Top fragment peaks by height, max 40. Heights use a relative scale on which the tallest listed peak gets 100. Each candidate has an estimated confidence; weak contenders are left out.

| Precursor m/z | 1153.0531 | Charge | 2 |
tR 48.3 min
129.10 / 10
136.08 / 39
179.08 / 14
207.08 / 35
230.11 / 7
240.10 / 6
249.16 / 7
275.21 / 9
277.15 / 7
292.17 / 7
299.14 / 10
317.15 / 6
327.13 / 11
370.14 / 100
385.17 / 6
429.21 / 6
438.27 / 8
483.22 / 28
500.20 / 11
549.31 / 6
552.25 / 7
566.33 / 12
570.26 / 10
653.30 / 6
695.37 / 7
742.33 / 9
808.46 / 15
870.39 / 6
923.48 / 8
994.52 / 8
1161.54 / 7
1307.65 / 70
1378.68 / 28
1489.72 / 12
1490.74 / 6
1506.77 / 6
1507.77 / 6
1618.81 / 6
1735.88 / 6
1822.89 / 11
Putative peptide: [Carbamyl]-YYISTQQAPSEADLEQYKK
ID confidence: very high
Lower-ranked matches: nothing close
Modifications: carbamylation on the N-terminus; Elemental formula: C102H153N25O36; Cleavages seen: 13 of 18; Source protein: Sec1 family domain-containing protein 1 (SCFD1, Q8WVM8); Measured neutral mass: 2304.092 Da; Order not shown by the fragments: T5-Q7, P9-E11
Marked peaks:
ion	m/z
y2 +KK	275.21
y3 +Y	438.27
y4 +Q	566.33
y5 +E	695.37
y6 +L	808.46
y7 +D	923.48
y8 +A	994.52
y11 +PSE	1307.65
y12 +A	1378.68
y16	1822.89
b1 +[Carbamyl]-Y	207.08
b2 +Y	370.14
b3 +I	483.22
b4 +S	570.26
y1-H2O	129.10
y4-NH3	549.31
y13-NH3	1489.72
b4-H2O	552.25
b5-H2O	653.30
a1	179.08
int TQ	230.11
int YI-CO	249.16
int YI	277.15
int YK	292.17
int STQ	317.15
int APSE	385.17
int TQQA	429.21
int PSEAD	500.20
immonium Y	136.08

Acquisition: The sample comes from Homo sapiens. Recorded for this sample: clinical group: histologically normal; time: adult; material: monocytes; extract: basic reversed-phase peptide fractionation; method: basic reversed-phase fractionation, LTQ Orbitrap Elite; fraction: 17. The fragmentation method was HCD.